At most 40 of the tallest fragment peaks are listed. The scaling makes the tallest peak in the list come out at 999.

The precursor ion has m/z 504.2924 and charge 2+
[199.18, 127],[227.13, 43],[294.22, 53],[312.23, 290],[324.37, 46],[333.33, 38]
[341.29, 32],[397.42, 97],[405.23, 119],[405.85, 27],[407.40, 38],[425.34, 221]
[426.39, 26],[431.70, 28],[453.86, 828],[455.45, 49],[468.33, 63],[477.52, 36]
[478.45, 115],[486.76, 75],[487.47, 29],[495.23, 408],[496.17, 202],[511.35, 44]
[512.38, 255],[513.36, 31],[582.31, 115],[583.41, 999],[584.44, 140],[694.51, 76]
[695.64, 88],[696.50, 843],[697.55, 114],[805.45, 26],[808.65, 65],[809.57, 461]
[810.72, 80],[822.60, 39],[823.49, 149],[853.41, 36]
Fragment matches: 341.29 is y2, 455.45 is y3, 512.38 is y4, 583.41 is y5, 696.50 is y6, 809.57 is y7, 405.23 is y7++, 453.86 is y8++, 199.18 is b2, 312.23 is b3, 425.34 is b4, 853.41 is b8, 294.22 is b3-H2O, 407.40 is b4-H2O, 478.45 is b5-H2O, 397.42 is a4, 495.23 is p-H2O++, 426.39 is b4 M+1, 513.36 is y4 M+1, 584.44 is y5 M+1, 697.55 is y6 M+1, 810.72 is y7 M+1
Interpretation: TPIIAGNWK[+8.0142]
Match confidence: 0.99
Next best: nothing close
Error: +1.1 ppm | Share of listed intensity explained: 82% | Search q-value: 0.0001 | From protein: Triosephosphate isomerase (tpiA, A6QF83) | Protein positions: 3-11 | Organism: Staphylococcus aureus | Measured neutral mass: 1006.570 Da | Order not shown by the fragments: none

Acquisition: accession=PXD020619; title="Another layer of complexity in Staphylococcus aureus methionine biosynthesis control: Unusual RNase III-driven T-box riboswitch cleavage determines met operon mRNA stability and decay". Sample from Staphylococcus aureus subsp. aureus str. Newman. The proteins had been digested by trypsin. For these spectra the fragmentation method was CID. The fragment scans are low resolution (about ±0.5 m/z).